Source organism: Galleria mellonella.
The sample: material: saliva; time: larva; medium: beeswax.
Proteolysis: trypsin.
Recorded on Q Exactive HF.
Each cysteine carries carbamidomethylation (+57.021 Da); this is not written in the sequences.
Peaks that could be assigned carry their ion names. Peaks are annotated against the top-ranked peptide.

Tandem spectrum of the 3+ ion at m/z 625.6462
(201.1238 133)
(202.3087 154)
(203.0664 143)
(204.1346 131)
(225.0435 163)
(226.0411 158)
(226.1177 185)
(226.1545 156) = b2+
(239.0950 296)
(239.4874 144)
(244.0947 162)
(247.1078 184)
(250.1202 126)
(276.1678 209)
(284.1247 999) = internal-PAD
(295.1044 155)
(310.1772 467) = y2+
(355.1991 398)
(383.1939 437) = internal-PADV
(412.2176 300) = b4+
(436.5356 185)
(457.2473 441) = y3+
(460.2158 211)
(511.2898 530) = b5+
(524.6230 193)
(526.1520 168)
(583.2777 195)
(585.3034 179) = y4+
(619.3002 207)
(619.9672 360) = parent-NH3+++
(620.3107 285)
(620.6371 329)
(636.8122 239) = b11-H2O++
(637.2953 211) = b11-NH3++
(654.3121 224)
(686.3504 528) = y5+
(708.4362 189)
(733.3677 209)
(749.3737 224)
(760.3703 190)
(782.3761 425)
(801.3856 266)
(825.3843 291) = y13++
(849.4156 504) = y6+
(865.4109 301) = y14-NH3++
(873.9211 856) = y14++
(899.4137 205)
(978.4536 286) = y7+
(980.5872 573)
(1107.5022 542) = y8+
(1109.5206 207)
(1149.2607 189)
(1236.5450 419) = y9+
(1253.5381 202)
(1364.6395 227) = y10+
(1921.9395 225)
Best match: KPADVKEEEYTQFYK
Assignment confidence: confident
Alternative assignments: none found
Molecular formula: C86H127N19O28
Monoisotopic mass: 1873.9098 Da
Mass error: +3.7 ppm
Matched intensity: 51%
From protein: Heat shock protein 83 (LOC113513388, A0ABM3MGJ1)
Observed mass: 1873.917 Da